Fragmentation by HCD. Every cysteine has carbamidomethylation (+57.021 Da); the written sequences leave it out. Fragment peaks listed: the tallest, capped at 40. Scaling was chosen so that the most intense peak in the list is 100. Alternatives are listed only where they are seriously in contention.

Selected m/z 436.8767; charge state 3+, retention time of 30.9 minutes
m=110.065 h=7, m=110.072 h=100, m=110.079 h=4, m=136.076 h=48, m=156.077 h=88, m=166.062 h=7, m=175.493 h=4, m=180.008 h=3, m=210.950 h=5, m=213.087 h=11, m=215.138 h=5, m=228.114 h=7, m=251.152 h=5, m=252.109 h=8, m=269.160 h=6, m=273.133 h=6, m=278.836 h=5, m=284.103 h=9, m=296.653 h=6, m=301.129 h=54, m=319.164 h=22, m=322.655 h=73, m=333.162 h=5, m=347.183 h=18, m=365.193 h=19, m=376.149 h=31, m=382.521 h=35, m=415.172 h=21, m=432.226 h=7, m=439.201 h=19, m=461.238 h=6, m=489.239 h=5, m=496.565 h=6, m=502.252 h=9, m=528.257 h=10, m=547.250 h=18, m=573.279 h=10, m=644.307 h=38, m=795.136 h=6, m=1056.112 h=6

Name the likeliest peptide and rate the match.
- YHNLHPDYIH (0.99)

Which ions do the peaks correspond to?
156.077 y1 +H; 269.160 y2 +I; 432.226 y3 +Y; 547.250 y4 +D; 644.307 y5 +P; 322.655 y5^2; 573.279 y9^2; 382.521 y9^3; 301.129 b2 +YH; 415.172 b3 +N; 528.257 b4 +L; 333.162 b5^2 +H; 439.201 b7^2 +PD; 251.152 y2-H2O; 273.133 a2; 213.087 internal PD; 252.109 internal HN; 365.193 internal HNL; 376.149 internal PDY; 502.252 internal HNLH; 110.072 immonium H; 136.076 immonium Y